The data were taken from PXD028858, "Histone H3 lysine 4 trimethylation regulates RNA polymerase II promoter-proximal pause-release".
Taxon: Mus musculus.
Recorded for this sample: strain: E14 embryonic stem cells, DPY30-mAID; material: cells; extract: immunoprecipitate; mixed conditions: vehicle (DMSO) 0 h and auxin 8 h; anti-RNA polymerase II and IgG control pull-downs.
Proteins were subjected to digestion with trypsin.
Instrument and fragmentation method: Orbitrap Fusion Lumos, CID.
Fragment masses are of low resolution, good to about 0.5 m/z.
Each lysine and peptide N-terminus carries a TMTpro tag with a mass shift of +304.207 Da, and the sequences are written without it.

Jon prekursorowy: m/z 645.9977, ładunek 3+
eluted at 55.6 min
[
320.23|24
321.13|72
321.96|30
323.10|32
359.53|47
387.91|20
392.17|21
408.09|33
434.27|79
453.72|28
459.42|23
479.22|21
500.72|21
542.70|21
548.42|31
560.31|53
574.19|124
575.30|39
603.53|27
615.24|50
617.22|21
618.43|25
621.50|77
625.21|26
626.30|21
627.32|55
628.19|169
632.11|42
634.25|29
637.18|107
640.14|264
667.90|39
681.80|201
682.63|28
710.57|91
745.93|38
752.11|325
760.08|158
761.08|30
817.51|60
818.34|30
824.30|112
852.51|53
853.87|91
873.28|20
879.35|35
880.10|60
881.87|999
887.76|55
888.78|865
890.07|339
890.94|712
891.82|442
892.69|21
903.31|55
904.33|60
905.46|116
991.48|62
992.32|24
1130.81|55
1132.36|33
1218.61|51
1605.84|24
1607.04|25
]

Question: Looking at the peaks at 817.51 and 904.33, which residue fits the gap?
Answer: Between the peaks lies a gap of 86.82, matching serine (S), for which the residue mass is 87.03.

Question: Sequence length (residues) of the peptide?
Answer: The peptide is 17 residues long.

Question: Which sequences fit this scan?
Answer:
1) EGGR[Methyl]GGISSGGEGVQDR (confidence 90%)

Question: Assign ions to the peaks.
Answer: b1 434.27, b3 548.42, b9^2+ 560.31, y5 574.19, y5 M+1 575.30, b11^2+ 617.22, parent-H2O^3+ 640.14, b12^2+ 681.80, b13^2+ 710.57, y16^2+ 752.11, b14^2+ 760.08, y8 817.51, y8 M+1 818.34, b15^2+ 824.30, b16^2+ 881.87, y9 904.33, y10 991.48, y10 M+1 992.32, y13 1218.61

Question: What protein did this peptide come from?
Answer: A-kinase anchor protein 8 (Akap8, Q9DBR0), residues 106 to 122.